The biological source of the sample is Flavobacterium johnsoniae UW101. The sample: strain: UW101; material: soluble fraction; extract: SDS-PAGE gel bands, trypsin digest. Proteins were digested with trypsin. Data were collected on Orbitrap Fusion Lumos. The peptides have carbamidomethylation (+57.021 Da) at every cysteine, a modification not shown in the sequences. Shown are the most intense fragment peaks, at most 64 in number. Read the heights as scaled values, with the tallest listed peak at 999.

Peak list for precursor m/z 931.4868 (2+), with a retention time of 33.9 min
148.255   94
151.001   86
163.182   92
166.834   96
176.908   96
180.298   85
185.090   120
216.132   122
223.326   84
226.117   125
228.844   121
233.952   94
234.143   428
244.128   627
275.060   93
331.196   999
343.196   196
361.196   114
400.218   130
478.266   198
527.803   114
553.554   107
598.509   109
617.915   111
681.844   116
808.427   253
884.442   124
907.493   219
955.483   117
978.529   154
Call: [+27.9949]-SKVGTIGHVAATSFFPSK - 80% or SK[+27.9949]VGTIGHVAATSFFPSK - 10%
Same sequence; the site is what is uncertain.
Protein match: DegT/DnrJ/EryC1/StrS aminotransferase (Fjoh_1727, A5FJ51); Protein positions: 175-192
Peaks accounted for under the best match: y3 331.196; b2 244.128; y2 234.143; b8 808.427; b9 907.493; y4 478.266; b3 343.196; b10 978.529; b4 400.218; b2-H2O 226.117; y8 884.442; a2 216.132; int PS 185.090; y9 955.483